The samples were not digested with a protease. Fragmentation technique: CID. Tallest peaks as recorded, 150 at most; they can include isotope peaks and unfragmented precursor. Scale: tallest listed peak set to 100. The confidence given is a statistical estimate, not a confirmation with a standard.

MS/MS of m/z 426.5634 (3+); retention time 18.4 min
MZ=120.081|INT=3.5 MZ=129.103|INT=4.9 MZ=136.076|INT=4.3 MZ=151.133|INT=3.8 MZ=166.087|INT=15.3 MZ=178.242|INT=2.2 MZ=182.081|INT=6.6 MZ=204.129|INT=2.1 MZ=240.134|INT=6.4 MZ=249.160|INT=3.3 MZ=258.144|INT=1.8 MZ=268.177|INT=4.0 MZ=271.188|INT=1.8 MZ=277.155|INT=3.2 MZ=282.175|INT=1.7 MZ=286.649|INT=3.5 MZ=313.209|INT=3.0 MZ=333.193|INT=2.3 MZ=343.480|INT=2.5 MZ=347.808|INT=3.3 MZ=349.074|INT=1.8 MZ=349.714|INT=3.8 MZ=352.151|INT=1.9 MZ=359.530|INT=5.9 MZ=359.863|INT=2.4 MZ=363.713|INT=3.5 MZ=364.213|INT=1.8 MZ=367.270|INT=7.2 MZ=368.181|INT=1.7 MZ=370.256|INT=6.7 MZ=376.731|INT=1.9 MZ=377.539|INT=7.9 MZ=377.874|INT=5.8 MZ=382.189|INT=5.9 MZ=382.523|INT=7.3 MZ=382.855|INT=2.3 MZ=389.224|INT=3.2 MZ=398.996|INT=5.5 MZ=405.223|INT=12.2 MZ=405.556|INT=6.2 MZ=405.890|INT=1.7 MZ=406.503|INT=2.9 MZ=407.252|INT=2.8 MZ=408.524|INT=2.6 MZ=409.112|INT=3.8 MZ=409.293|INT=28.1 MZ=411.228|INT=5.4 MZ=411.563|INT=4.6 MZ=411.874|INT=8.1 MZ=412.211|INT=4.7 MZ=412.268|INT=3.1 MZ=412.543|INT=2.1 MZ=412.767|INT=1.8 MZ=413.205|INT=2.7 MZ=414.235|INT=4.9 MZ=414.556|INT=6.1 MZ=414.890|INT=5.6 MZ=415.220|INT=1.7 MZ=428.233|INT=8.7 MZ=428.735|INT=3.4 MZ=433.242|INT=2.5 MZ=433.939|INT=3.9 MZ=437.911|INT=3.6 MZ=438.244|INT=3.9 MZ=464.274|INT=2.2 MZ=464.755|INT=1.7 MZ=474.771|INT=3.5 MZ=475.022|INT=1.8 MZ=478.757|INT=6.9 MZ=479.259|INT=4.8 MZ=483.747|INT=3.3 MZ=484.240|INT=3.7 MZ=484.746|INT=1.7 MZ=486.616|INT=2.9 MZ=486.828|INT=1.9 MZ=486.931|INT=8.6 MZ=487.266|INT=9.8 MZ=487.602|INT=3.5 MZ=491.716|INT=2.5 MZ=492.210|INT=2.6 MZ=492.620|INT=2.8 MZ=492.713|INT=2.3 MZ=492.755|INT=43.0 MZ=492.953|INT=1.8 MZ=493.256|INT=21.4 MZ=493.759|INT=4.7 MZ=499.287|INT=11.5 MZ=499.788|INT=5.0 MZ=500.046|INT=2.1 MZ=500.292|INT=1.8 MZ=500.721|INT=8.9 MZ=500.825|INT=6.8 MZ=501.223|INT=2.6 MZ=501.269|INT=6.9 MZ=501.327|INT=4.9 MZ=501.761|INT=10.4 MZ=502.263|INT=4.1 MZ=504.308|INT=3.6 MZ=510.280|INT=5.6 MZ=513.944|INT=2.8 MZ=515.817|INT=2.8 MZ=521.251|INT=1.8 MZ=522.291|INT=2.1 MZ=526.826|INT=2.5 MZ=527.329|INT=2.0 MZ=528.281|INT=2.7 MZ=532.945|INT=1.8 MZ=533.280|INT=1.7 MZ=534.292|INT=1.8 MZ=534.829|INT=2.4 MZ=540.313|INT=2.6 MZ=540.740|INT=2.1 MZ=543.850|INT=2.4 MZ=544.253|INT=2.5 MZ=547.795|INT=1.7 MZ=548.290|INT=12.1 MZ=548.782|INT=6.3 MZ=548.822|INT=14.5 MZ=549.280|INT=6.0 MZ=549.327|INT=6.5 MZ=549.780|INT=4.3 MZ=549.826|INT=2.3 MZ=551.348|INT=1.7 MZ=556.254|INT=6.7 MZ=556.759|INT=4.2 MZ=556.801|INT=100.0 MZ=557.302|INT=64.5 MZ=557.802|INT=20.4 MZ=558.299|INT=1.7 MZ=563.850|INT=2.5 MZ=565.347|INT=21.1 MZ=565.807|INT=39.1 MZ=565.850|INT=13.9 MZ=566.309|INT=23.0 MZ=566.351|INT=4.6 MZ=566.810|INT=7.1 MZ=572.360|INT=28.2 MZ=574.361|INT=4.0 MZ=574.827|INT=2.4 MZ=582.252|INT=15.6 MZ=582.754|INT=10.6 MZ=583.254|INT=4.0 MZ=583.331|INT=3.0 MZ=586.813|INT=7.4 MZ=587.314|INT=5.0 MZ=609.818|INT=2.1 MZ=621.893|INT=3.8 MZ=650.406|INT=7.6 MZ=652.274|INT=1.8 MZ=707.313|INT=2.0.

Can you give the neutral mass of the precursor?
It comes to 1276.668 Da, via (m/z − 1.00728) × 3.

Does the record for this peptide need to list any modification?
No.

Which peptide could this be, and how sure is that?
RRHLYEEKF
Reliability: 99%

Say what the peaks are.
y1 +F (166.09), b2 +RR (313.21), b5(2+) +HLY (363.71), b6(2+) +E (428.23), b7(2+) +E (492.76), b8(2+) +K (556.80), y2-NH3 (277.16), b3-NH3 (433.24), b7-H2O(2+) (483.75), b7-NH3(2+) (484.24), b8-H2O(2+) (547.80), b8-NH3(2+) (548.29), int RHL (407.25), imm. F (120.08), imm. Y (136.08), b5(2+) isotope (364.21), b6(2+) isotope (428.74), b7-NH3(2+) isotope (484.75), b7(2+) isotope (493.26), b7(2+) 2nd isotope (493.76), b8(2+) isotope (557.30), b8(2+) 2nd isotope (557.80), b8(2+) 3rd isotope (558.30)

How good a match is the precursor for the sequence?
Taking 426.5632 as the calculated m/z, the error equals +0.6 ppm.

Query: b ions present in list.
b2, b5, b6, b7 and b8.

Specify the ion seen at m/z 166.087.
Peak m/z 166.087 -> y1: the last residue (F), charge 1+.

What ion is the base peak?
For m/z 556.801, the assignment is b8(2+): the first 8 residues (RRHLYEEK), charge 2+.